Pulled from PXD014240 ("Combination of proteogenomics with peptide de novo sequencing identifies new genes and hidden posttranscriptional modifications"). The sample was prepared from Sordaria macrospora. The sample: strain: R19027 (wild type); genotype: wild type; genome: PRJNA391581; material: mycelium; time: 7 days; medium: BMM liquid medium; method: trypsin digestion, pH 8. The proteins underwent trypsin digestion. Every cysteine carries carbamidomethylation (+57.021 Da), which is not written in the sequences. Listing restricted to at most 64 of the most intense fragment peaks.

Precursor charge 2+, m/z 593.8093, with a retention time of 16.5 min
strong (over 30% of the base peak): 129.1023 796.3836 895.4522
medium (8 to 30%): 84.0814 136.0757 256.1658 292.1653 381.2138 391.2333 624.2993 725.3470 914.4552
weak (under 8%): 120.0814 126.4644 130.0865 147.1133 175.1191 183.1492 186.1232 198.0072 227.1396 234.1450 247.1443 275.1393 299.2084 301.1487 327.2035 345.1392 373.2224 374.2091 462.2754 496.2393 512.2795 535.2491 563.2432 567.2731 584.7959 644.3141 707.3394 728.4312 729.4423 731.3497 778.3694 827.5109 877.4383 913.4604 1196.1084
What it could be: {"YKVATGADFSK": "secure"}
Precursor mass error: +0.9 ppm
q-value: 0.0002
Protein match: ACB domain-containing protein (SMACR_01001, A0A8S8ZKQ8)
Location: 31-41
Specificity: one end was not made by the enzyme
Order taken from the database: none
Fragment ions: 147.1133 [y1]; 234.1450 [y2]; 381.2138 [y3]; 496.2393 [y4]; 567.2731 [y5]; 624.2993 [y6]; 725.3470 [y7]; 796.3836 [y8]; 895.4522 [y9]; 512.2795 [y10^2+]; 292.1653 [b2]; 391.2333 [b3]; 462.2754 [b4]; 129.1023 [y1-H2O]; 130.0865 [y1-NH3]; 707.3394 [y7-H2O]; 778.3694 [y8-H2O]; 877.4383 [y9-H2O]; 275.1393 [b2-NH3]; 373.2224 [b3-H2O]; 374.2091 [b3-NH3]; 299.2084 [internal KVA]; 301.1487 [internal ATGA]; 345.1392 [internal TGAD]; 84.0814 [imm. K-NH3]; 120.0814 [imm. F]; 136.0757 [imm. Y]